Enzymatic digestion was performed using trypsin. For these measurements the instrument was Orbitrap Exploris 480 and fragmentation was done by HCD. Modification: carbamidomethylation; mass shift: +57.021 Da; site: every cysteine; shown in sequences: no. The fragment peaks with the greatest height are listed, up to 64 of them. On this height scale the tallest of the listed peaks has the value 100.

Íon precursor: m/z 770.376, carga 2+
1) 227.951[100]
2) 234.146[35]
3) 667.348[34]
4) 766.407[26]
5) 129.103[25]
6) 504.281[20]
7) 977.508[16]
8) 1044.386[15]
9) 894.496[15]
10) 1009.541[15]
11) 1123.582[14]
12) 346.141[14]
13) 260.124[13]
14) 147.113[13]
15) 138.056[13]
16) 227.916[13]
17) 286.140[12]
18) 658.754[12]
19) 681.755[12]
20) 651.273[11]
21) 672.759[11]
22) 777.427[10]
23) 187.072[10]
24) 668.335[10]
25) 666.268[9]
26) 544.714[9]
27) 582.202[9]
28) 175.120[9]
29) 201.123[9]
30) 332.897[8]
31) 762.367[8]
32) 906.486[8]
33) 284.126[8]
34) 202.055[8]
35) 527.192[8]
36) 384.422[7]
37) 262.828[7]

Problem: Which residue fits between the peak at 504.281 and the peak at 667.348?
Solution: Gap of 163.067 observed, consistent with residue mass 163.063 for tyrosine (Y).

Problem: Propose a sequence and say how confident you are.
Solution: (-17.03)-QFSANDKVYTVER
Chance of being right: 0.99

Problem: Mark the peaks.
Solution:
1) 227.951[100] ?
2) 234.146[35] ?
3) 667.348[34] y5
4) 766.407[26] y6
5) 129.103[25] ?
6) 504.281[20] y4
7) 977.508[16] ?
8) 1044.386[15] ?
9) 894.496[15] y7
10) 1009.541[15] y8
11) 1123.582[14] y9
12) 346.141[14] b3
13) 260.124[13] ?
14) 147.113[13] ?
15) 138.056[13] ?
16) 227.916[13] ?
17) 286.140[12] ?
18) 658.754[12] ?
19) 681.755[12] ?
20) 651.273[11] ?
21) 672.759[11] ?
22) 777.427[10] ?
23) 187.072[10] ?
24) 668.335[10] ?
25) 666.268[9] ?
26) 544.714[9] ?
27) 582.202[9] ?
28) 175.120[9] y1
29) 201.123[9] ?
30) 332.897[8] ?
31) 762.367[8] ?
32) 906.486[8] ?
33) 284.126[8] ?
34) 202.055[8] ?
35) 527.192[8] ?
36) 384.422[7] ?
37) 262.828[7] ?

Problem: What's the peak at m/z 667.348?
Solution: Peak at m/z 667.348, assigned y5: the last 5 residues (YTVER), charge 1+.

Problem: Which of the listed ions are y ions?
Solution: y1, y4, y5, y6, y7, y8 and y9.

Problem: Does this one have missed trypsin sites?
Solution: Cleavage did not occur after K7; the total is 1.